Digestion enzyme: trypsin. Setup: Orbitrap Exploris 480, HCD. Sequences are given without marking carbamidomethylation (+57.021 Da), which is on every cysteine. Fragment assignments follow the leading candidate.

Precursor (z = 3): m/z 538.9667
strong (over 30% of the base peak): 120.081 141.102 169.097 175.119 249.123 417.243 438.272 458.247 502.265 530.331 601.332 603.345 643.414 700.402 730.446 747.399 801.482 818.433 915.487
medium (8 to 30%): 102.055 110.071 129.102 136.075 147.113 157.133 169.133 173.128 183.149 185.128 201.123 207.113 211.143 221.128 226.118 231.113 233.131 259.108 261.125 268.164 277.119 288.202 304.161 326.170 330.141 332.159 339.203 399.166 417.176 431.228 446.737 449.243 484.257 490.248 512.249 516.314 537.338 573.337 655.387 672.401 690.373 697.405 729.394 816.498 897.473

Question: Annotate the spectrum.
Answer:
175.119 y1 +R
288.202 y2 +I
417.243 y3 +E
516.314 y4 +V
603.345 y5 +S
690.373 y6 +S
747.399 y7 +G
818.433 y8 +A
915.487 y9 +P
458.247 y9(2+)
261.125 b2 +YP
332.159 b3 +A
431.228 b4 +V
502.265 b5 +A
601.332 b6 +V
700.402 b7 +V
729.394 y7-H2O
897.473 y9-H2O
449.243 y9-H2O(2+)
484.257 b5-H2O
233.131 a2
573.337 a6
672.401 a7
141.102 internal PA-CO
169.097 internal PA
226.118 internal PAG
268.164 internal PAV
339.203 internal PAVA
438.272 internal PAVAV
537.338 internal PAVAVV
102.055 immonium E
136.075 immonium Y

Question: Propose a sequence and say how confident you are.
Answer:
1) YPAVAVVPAGSSVEIR	99%
Further peaks fit a co-eluting peptide: EFASLIIER, 2+, precursor 539.30. Ions: b2 277.119, y2 304.161, y4 530.331, y5 643.414, y6 730.446, y7 801.482